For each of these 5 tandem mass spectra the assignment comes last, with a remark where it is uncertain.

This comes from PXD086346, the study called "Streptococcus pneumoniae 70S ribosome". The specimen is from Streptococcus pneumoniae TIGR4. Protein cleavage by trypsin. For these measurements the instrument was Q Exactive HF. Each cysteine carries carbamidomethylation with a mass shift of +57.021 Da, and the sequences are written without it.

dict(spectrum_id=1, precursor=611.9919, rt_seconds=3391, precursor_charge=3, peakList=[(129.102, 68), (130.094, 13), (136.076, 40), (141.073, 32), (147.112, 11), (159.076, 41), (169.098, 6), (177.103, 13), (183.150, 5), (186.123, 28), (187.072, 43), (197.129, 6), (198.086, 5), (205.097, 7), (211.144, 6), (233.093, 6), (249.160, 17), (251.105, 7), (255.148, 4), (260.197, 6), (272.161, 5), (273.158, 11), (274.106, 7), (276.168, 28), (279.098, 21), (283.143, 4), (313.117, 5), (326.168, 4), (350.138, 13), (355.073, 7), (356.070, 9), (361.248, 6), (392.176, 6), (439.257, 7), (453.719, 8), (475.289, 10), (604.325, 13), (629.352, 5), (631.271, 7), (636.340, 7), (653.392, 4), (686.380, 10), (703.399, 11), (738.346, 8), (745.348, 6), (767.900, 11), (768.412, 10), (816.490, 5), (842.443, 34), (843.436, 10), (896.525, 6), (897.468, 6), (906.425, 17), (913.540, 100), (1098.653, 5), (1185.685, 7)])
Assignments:
mz,ion
147.112,y1
260.197,y2
361.248,y3
475.289,y4
604.325,y5
703.399,y6
816.490,y7
913.540,y8
1098.653,y10
1185.685,y11
686.380,y13^2
187.072,b2
129.102,y1-H2O
631.271,b6-H2O
159.076,a2
272.161,a3
183.150,internal PL-CO
186.123,internal GK
211.144,internal PL
251.105,internal YD-CO
255.148,internal SGK-H2O
273.158,internal SGK
274.106,internal DAS
279.098,internal YD
350.138,internal YDA
439.257,internal PLVE
136.076,immonium Y
Proposed sequence: GEIYDASGKPLVENTLK - 50% or GEIYDASGKPLVENTIK - 50%

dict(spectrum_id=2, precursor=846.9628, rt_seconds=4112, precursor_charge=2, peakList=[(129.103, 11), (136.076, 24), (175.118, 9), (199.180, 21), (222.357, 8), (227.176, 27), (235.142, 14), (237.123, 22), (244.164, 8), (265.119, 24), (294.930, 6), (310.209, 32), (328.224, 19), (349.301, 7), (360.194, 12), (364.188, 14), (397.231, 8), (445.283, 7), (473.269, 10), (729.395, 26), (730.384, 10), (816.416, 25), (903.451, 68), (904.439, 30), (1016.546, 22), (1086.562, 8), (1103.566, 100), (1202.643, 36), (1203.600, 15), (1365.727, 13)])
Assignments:
mz,ion
175.118,y1
729.395,y6
816.416,y7
903.451,y8
1016.546,y9
1103.566,y10
1202.643,y11
1365.727,y12
227.176,b2
328.224,b3
1086.562,y10-NH3
310.209,b3-H2O
473.269,b4-H2O
199.180,a2
237.123,internal TY-CO
265.119,internal TY
364.188,internal TYV
136.076,immonium Y
Proposed sequence: LLTYVSISSPNLTER - 99%
Formula: C75H125N19O25

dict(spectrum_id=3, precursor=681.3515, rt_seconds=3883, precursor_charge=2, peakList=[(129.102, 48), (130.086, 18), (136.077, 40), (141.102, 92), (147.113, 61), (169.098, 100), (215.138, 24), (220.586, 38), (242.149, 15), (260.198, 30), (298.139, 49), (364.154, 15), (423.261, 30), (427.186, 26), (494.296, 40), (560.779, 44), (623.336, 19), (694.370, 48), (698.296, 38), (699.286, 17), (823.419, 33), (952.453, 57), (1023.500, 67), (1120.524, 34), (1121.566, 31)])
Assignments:
mz,ion
147.113,y1
260.198,y2
423.261,y3
494.296,y4
623.336,y5
694.370,y6
823.419,y7
952.453,y8
1023.500,y9
560.779,y10^2
242.149,b3
129.102,y1-H2O
130.086,y1-NH3
141.102,internal PA-CO
169.098,internal PA
298.139,internal PAE
136.077,immonium Y
Proposed sequence: AGLPAEEAEAYLK - 99%
Formula: C61H96N14O21

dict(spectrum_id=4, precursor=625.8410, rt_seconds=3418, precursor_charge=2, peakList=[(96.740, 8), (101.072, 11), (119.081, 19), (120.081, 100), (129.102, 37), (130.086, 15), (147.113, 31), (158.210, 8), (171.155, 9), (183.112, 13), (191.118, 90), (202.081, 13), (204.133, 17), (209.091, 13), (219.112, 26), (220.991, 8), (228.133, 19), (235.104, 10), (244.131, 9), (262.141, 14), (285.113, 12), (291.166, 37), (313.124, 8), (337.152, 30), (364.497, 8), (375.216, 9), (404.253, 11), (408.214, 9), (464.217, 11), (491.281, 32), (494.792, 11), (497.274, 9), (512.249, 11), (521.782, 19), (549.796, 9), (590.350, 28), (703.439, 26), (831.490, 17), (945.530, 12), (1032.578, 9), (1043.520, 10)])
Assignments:
mz,ion
147.113,y1
204.133,y2
291.166,y3
404.253,y4
491.281,y5
590.350,y6
703.439,y7
831.490,y9
945.530,y10
1032.578,y11
219.112,b2
129.102,y1-H2O
130.086,y1-NH3
191.118,a2
202.081,internal SN
120.081,immonium F
Proposed sequence: AFSNGALVSISGK - 99%
Formula: C55H91N15O18

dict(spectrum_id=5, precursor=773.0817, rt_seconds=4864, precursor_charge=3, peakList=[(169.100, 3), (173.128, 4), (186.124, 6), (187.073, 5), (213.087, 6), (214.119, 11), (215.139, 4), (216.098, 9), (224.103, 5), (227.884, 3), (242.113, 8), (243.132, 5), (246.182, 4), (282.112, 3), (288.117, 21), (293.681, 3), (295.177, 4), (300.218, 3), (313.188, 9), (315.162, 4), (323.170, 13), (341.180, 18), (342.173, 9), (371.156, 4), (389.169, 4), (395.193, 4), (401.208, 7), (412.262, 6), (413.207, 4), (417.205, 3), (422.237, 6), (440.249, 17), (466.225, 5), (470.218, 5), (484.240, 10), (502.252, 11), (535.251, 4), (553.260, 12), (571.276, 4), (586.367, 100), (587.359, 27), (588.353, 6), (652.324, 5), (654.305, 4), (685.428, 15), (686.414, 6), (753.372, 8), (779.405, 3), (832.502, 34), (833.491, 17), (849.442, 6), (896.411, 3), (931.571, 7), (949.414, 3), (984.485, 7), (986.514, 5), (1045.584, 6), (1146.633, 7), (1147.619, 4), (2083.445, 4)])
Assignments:
mz,ion
246.182,y2
173.128,y3^2
586.367,y6
293.681,y6^2
685.428,y7
832.502,y8
931.571,y9
1045.584,y10
1146.633,y11
288.117,b3
401.208,b4
502.252,b5
484.240,b5-H2O
186.124,internal NV-CO
187.073,internal GE
213.087,internal PD
214.119,internal NV
215.139,internal LT
216.098,internal TN
224.103,internal PGS-H2O
242.113,internal PGS
243.132,internal EL
341.180,internal VPGS
413.207,internal PDSL
440.249,internal PGSVV
571.276,internal PDSLGT
Proposed sequence: TGELTPDSLGTVTNVFVPGSVVK - 99%
Formula: C103H169N25O35